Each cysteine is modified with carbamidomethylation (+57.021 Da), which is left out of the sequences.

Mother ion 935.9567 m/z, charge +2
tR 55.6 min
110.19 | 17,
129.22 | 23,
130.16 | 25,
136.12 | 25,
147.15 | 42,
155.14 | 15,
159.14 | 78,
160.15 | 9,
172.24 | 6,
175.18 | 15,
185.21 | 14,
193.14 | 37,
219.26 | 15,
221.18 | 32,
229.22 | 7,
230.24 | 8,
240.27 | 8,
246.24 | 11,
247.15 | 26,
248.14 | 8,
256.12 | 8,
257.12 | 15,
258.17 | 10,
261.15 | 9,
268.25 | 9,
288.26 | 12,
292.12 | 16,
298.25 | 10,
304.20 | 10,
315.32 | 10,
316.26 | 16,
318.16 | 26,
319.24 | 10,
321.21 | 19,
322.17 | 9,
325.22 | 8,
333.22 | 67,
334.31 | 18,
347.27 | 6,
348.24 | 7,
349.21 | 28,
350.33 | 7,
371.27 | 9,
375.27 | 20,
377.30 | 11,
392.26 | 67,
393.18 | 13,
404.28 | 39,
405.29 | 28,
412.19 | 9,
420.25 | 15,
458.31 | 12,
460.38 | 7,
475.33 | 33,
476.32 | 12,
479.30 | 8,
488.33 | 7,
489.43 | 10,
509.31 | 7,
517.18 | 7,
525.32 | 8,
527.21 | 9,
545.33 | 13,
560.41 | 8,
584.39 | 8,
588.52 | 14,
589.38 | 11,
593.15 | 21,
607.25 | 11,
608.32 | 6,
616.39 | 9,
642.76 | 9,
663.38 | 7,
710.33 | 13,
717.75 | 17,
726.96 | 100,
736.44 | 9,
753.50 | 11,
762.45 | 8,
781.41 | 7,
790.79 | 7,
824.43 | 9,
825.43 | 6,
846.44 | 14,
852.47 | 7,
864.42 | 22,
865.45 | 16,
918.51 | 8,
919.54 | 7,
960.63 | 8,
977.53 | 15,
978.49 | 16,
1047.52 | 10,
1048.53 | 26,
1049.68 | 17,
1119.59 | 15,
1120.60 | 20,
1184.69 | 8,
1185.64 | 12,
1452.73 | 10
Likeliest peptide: GYAGAPGLHSDEQIAAWK
Confidence: toss-up
Could also be: GYAGAPGLHSDEQLAAWK - toss-up
Observed mass: 1869.899 Da
Assignments under the best match:
immonium H: 110.19
y1-18: 129.22
y1-17: 130.16
immonium Y: 136.12
y1: 147.15
immonium W: 159.14
a2: 193.14
b2: 221.18
b3: 292.12
y2-18: 315.32
y2-17: 316.26
a4: 321.21
y2: 333.22
b4: 349.21
b4 13C: 350.33
a5: 392.26
y3: 404.28
b5: 420.25
y4-17: 458.31
y4: 475.33
y4 13C: 476.32
b6: 517.18
y5: 588.52
y15-18^2: 781.41
b9: 824.43
y8: 960.63
y9: 1047.52
y10: 1184.69

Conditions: Experimental condition: organism: Salmonella enterica serovar Typhimurium; material: cells; medium: M9CA medium with glucose. Digestion: trypsin. Data were collected on Orbitrap Fusion Lumos. Fragment tolerance: 0.5 m/z.